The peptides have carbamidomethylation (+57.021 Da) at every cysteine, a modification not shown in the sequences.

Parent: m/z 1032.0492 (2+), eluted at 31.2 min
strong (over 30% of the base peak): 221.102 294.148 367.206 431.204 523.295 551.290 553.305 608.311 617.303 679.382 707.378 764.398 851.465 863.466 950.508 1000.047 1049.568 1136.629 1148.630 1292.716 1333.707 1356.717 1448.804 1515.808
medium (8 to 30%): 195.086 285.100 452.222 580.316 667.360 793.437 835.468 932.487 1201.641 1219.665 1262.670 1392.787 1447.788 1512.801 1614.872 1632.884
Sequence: VSGGLHGVGVSVVNALSVHM[Oxidation]K
Chance of being right: 99%
PTMs: oxidation on M20 | Chemical formula: C89H151N27O27S | Explained intensity: 90% | Protein: DNA gyrase subunit B (gyrB, A5FHP2) | Position in protein: 115-135 | Species: Flavobacterium johnsoniae | Measured neutral mass: 2062.084 Da
Labelled peaks: 195.086 is internal-HG, 285.100 is internal-HM[Oxidation], 294.148 is y2, 367.206 is y3-CH4SO, 431.204 is y3, 523.295 is a6, 551.290 is b6, 553.305 is y5-CH4SO, 580.316 is a7, 608.311 is b7, 617.303 is y5, 667.360 is b15^2, 679.382 is a8, 707.378 is b8, 764.398 is b9, 835.468 is a10, 851.465 is y8-CH4SO, 863.466 is b10, 932.487 is b11-H2O, 950.508 is b11, 1000.047 is p-CH4SO^2, 1049.568 is b12, 1136.629 is y11-CH4SO, 1148.630 is b13, 1262.670 is b14, 1292.716 is y13-CH4SO, 1333.707 is b15, 1356.717 is y13, 1448.804 is y15-CH4SO, 1512.801 is y15, 1515.808 is b17-H2O, 1614.872 is b18-H2O, 1632.884 is b18

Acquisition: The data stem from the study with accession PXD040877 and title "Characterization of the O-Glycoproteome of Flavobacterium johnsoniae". This one is from Flavobacterium johnsoniae UW101. Experimental condition: strain: UW101; material: soluble fraction; extract: SDS-PAGE gel bands, trypsin digest. Protein cleavage by trypsin. Spectrometer: Orbitrap Fusion Lumos.